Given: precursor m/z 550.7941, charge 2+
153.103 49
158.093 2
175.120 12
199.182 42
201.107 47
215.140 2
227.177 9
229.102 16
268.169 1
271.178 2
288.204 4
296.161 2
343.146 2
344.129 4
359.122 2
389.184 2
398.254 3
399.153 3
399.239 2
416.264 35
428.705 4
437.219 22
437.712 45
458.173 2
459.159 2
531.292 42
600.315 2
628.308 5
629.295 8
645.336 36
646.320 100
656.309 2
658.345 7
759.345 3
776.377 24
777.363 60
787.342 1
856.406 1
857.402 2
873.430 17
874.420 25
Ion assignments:
mz,ion
175.12,y1 +R
288.20,y2 +I
416.26,y3 +Q
531.29,y4 +D
646.32,y5 +N[+0.9840]
777.36,y6 +M
389.18,y6++
874.42,y7 +P
437.71,y7++
227.18,b2 +LL
158.09,y1-NH3
271.18,y2-NH3
398.25,y3-H2O
399.24,y3-NH3
628.31,y5-H2O
629.30,y5-NH3
759.35,y6-H2O
856.41,y7-H2O
428.71,y7-H2O++
199.18,a2
201.11,int. PM-CO
229.10,int. PM
344.13,int. PMN[+0.9840]
359.12,int. N[+0.9840]DQ
459.16,int. PMN[+0.9840]D
ID: LLPMN[+0.9840]DQIR (almost certain)
Mods: deamidation on N5 | Chemical formula: C47H81N13O15S | Precursor error: +3.7 ppm | Intensity explained: 73% | Cleavages seen: 7 of 8 | Protein match: Uracil phosphoribosyltransferase homolog (UPRT, Q96BW1) | Observed mass: 1099.574 Da | Residues whose order the peaks leave open: none

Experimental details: Derived from Homo sapiens. The digesting enzyme was trypsin. Fragmentation: HCD.